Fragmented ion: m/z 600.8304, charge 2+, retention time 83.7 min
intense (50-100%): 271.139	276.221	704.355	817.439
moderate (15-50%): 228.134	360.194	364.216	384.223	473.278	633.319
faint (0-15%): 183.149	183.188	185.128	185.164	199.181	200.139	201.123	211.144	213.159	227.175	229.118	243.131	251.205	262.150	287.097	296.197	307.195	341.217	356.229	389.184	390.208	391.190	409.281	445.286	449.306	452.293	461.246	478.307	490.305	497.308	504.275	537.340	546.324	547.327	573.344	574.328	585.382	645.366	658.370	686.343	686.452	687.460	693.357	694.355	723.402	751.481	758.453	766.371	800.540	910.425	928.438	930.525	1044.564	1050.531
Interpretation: (carb)-LNLIAELESR
Confidence: near certain
Could also be: none found
Molecular formula: C51H89N15O18
Monoisotopic mass: 1199.6510 Da
Explained intensity: 55%
Bond coverage: 8 of 9
Source protein: Surfeit locus protein 1 (SURF1, Q15526)
Residues: 88-97
Precursor neutral mass: 1199.646 Da
Order not fixed by the main ion series: S9-R10
Fragment ions: int IA (185.128), int LI-CO (199.181), int NL-CO (200.139), int LI (227.175), int NL (228.134), int EL (243.131), y2 (262.150), b2 (271.139), int NLI (341.217), a3 (356.229), b3 (384.223), y3 (391.190), b4 (497.308), y4 (504.275), y5 (633.319), y6-H2O (686.343), y6 (704.355), y7 (817.439), y8 (930.525), y9 (1044.564)

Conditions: Derived from Homo sapiens. Recorded for this sample: strain: BT-474; material: cultured breast cancer cells; extract: full proteome, hydrophilic strong anion exchange fractionation; fraction: 10. Peptides were produced with trypsin as the protease. Fragmentation: HCD.